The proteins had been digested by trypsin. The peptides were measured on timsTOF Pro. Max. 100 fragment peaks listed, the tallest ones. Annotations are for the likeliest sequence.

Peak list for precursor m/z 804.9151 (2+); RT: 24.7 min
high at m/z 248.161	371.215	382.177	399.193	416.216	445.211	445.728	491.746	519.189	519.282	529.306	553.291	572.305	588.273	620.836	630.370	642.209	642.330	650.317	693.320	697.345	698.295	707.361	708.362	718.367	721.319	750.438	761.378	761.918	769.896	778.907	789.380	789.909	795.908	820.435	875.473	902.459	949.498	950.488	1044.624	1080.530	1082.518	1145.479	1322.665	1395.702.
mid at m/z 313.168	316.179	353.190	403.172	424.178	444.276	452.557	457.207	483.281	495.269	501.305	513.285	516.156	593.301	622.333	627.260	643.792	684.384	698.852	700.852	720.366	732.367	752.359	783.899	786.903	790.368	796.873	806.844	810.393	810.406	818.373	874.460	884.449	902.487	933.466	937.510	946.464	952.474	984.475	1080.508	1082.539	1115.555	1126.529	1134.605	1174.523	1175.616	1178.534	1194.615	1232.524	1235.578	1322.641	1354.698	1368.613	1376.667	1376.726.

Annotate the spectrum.
248.161 = y2, 399.193 = b4-NH3, 416.216 = b4, 445.211 = internal AELM, 501.305 = a5, 529.306 = b5, 642.330 = b6-H2O, 697.345 = y12(2+), 707.361 = y6, 789.380 = b7, 795.908 = parent-H2O(2+), 820.435 = y7, 884.449 = b8-H2O, 902.459 = b8, 949.498 = y8, 1080.530 = y9, 1175.616 = y10-H2O, 1322.641 = y11, 1376.667 = y12-NH3

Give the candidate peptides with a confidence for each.
SKAELMEISEDKTK - 0.99

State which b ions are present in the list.
b4, b5, b7 and b8.

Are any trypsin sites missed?
2, namely after K2 and K12.

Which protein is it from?
Lupus La protein (SSB, P05455), residues 75 to 88.

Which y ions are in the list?
y2, y6, y7, y8, y9, y11 and y12.